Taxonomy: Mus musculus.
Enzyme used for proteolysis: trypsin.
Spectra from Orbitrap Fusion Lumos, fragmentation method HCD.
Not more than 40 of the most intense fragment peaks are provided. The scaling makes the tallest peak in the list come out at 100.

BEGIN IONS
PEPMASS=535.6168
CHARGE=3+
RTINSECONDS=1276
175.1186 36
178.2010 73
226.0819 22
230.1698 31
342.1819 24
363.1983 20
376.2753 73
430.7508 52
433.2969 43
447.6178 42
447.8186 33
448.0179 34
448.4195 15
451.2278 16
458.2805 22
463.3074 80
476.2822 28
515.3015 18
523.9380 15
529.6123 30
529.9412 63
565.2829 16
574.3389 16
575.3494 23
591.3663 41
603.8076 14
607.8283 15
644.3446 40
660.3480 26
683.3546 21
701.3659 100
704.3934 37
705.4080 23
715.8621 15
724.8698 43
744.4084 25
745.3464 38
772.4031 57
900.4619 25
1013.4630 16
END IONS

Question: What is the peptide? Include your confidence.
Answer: REIGSSDREVLTSR (99%)

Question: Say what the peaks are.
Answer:
  529.9412 parent-NH3+++
  430.7508 y7++
  724.8698 y13++
  745.3464 b7
  704.3934 y6
  175.1186 y1
  529.6123 parent-H2O+++
  476.2822 y4
  660.3480 y12++
  575.3494 y5
  363.1983 y3
  565.2829 b10++
  451.2278 b8++
  1013.4630 b9-NH3
  715.8621 b13++
  603.8076 y11++

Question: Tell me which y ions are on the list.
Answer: y1, y3, y4, y5, y6, y7, y11, y12 and y13.

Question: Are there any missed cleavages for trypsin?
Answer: Missed sites: 2, after R1 and R8.